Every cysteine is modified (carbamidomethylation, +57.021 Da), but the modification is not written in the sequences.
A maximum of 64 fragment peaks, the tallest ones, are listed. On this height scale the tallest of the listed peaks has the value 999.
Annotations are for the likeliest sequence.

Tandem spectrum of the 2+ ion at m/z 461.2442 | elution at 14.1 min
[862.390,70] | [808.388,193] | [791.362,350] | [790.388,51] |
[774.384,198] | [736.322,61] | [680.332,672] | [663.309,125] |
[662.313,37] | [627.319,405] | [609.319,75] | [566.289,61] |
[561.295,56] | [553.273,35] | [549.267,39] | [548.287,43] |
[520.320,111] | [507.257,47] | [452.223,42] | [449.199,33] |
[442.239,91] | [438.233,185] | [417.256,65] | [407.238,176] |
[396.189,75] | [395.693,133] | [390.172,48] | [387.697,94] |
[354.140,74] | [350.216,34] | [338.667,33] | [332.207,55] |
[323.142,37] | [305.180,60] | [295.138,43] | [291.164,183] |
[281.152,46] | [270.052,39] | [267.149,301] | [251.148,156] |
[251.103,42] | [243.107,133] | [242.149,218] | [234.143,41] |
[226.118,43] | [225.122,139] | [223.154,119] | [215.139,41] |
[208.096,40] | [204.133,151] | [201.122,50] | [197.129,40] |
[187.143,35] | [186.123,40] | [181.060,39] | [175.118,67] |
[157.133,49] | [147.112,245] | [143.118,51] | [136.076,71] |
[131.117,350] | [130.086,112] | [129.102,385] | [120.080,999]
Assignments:
- 120.080: Imm-F
- 129.102: y1-H2O
- 130.086: y1-NH3
- 147.112: y1
- 225.122: b2-NH3
- 234.143: y2
- 242.149: b2
- 243.107: int QN
- 291.164: y3
- 390.172: int NQF
- 395.693: y7-H2O²⁺
- 396.189: y7-NH3²⁺
- 438.233: y4
- 549.267: y5-NH3
- 566.289: y5
- 663.309: y6-NH3
- 680.332: y6
- 790.388: y7-H2O
- 791.362: y7-NH3
- 808.388: y7
Candidate peptides:
  LQNQFGSK, 99%
Modified residues: none | Chemical formula: C40H64N12O13 | Precursor mass error: +2.5 ppm | Intensity explained: 54% | Bond coverage: 7 of 7 | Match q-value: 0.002 | Protein: Ig-like domain-containing protein (igcm-3, A0A8S4QC16) | Location: 477-484 | Species: Caenorhabditis elegans

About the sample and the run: The sample is from Caenorhabditis elegans. Sample conditions: material: embryos; treatment: heat stress (26 °C); extract: GFP-Trap immunoprecipitation. Digest: trypsin. How were the spectra acquired? On Orbitrap Exploris 480, using HCD.